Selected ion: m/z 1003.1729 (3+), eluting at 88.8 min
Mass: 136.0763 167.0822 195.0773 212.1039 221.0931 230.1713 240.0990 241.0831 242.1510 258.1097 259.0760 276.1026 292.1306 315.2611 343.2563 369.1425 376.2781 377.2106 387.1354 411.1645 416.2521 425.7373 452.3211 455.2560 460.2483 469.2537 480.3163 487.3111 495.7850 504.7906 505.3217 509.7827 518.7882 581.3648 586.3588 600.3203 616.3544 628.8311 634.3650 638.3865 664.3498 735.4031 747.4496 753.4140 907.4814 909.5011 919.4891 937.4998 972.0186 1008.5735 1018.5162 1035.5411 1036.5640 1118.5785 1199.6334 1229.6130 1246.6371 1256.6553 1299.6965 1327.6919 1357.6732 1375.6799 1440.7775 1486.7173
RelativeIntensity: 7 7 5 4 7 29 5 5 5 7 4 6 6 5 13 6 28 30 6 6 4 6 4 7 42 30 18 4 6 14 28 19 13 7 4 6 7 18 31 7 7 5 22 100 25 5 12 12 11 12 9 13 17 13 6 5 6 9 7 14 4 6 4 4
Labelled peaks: y1+ = 376.28, y2+ = 505.32, y3+ = 634.37, y4+ = 747.45, y5+ = 907.48, y6+ = 1035.54, b1+ = 343.26, b2+ = 480.32, b3+ = 581.36, b4+ = 638.39, b5+ = 753.41, b5++ = 377.21, b6++ = 425.74, b7+ = 937.50, b7++ = 469.25, b8+ = 1036.56, b8++ = 518.79, b9+ = 1199.63, b9++ = 600.32, b10+ = 1256.66, b10++ = 628.83, b11+ = 1327.69, b11++ = 664.35, b12+ = 1440.78, y2-H2O+ = 487.31, y3-H2O+ = 616.35, y6-NH3+ = 1018.52, y7-CH4SO+ = 1118.58, y8-CH4SO+ = 1246.64, y9-CH4SO+ = 1375.68, b5-H2O+ = 735.40, b7-H2O+ = 919.49, b7-H2O++ = 460.25, b8-H2O++ = 509.78, a1+ = 315.26, a2+ = 452.32, a7+ = 909.50, a8+ = 1008.57, a11+ = 1299.70, int YG = 221.09, int QE-H2O = 240.10, int IQ = 242.15, int QE = 258.11, int QM(ox) = 276.10, int YGA = 292.13, int HTGD = 411.16, immonium Y = 136.08, whole tag = 230.17
Leading candidate: (tmt)-LHTGDPSVYGAIQEQM(ox)QC(cam)LEEK(tmt)
P(correct): 0.99
Molecular formula: C123[13C]8H209N31[15N]2O43S2; Calculated monoisotopic mass: 3006.4833 Da; Matched intensity: 88%; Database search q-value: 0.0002; Source protein: Precorrin-4 C11-methyltransferase (Dhaf_1298, B8G236); Species: Desulfitobacterium hafniense

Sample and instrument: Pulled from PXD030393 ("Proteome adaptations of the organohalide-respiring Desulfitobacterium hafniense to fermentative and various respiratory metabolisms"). The sample was sourced from Desulfitobacterium hafniense DCB-2. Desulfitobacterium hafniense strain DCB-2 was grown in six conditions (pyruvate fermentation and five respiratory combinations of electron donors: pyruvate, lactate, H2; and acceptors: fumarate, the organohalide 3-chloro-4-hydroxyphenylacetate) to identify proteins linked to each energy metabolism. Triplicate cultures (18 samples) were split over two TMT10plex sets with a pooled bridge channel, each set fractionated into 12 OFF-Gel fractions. Sample conditions: strain: DCB-2; material: cells; extract: OFF-Gel peptide fraction; fraction: 02. The peptides come from proteins digested with trypsin. Precursors were fragmented using HCD; instrument: Orbitrap Fusion Lumos.